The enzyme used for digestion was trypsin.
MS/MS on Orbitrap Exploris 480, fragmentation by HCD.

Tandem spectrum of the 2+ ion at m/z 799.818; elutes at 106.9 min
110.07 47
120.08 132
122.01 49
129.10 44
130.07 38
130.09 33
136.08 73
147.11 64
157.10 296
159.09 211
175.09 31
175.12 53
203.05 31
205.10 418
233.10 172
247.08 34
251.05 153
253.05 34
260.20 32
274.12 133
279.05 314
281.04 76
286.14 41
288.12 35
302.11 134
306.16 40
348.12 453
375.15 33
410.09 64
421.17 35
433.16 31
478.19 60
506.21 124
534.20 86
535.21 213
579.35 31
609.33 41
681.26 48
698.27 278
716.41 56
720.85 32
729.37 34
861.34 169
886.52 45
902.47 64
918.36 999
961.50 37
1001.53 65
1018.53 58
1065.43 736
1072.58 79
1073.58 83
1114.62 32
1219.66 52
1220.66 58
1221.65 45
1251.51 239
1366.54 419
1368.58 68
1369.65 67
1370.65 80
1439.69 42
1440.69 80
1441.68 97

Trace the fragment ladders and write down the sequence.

The precursor at m/z 799.818 with charge 2+ has a neutral mass of 1597.621 Da.

y ions in order from the C-terminus, measured from water plus a proton (19.018):
y1 175.12: +156.10 = R
y3 421.17: +246.05 = perhaps C(+45.99) + P, or D + M (order unknown)
y4 478.19: +57.02 = G
y5 535.21: +57.02 = G
y6 698.27: +163.06 = Y
y7 861.34: +163.07 = Y
y8 918.36: +57.02 = G
y9 1065.43: +147.07 = F
y10 1251.51: +186.08 = W
y11 1366.54: +115.03 = D
MH+ minus the last y ion: 232.09 = perhaps M + T (order unknown)

For the b series, read from the N-terminus and start from a proton (1.007):
b2 233.10: +232.09 = perhaps M + T (order unknown)
b3 348.12: +115.02 = D
b4 534.20: +186.08 = W
b5 681.26: +147.06 = F

Partial sequence: [232.09]DWFGYYGG[246.05]R.

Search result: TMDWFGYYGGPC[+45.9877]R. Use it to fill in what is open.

Gap 232.09 -> TM (232.088)
Gap 246.05 -> PC[+45.9877] (246.050)
Its calculated mass is 1597.615 Da, and the precursor gives 1597.621.

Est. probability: 99%
Fragment matches:
120.08 Imm-F
136.08 Imm-Y
159.09 Imm-W
175.12 y(1)
205.10 a(2)
233.10 b(2)
247.08 MD internal
274.12 DW-CO internal
302.11 DW internal
348.12 b(3)
421.17 y(3)
478.19 y(4)
506.21 a(4)
534.20 b(4)
535.21 y(5)
681.26 b(5)
698.27 y(6)
861.34 y(7)
918.36 y(8)
1065.43 y(9)
1251.51 y(10)
1366.54 y(11)